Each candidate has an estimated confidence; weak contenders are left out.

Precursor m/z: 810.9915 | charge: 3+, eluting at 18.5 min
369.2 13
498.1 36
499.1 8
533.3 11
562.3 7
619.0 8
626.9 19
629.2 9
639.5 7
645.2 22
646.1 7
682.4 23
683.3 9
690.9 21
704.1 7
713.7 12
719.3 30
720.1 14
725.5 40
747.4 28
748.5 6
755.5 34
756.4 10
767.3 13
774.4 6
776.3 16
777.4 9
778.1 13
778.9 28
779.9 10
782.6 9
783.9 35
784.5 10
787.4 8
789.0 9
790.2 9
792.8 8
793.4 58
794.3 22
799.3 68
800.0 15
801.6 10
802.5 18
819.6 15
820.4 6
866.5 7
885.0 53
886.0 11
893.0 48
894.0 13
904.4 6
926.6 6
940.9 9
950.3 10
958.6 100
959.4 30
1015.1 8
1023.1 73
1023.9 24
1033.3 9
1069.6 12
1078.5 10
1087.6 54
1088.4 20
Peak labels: 533.3 is y4, 719.3 is y6, 866.5 is y7, 562.3 is y9++, 626.9 is y10++, 690.9 is y11++, 755.5 is y12++, 819.6 is y13++, 885.0 is y14++, 958.6 is y15++, 639.5 is y15+++, 1023.1 is y16++, 1087.6 is y17++, 725.5 is y17+++, 369.2 is b3-H2O, 776.3 is b6-H2O, 904.4 is b7-H2O, 1033.3 is b8-H2O, 774.4 is b12-H2O++, 940.9 is b15-H2O++, 1069.6 is b17-H2O++, 645.2 is b5-H2O or y5-NH3, 1078.5 is b17++ or y17-H2O++, 720.1 is y6 M+1, 777.4 is b6-H2O M+1
Rank 1: EQEEM[+15.9949]MQEQEEKM[+15.9949]GEQEEK (50%); alternatively EQEEMM[+15.9949]QEQEEKM[+15.9949]GEQEEK (50%)
Neutral mass: 2429.953 Da

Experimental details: Experimental condition: run type: standard; material: synthetic tryptic peptide pool. Fragmentation was carried out by CID, with Orbitrap Fusion ETD as the instrument. Expect fragment mass errors of up to 0.5 m/z. No biological sample was used; the peptides were synthesised.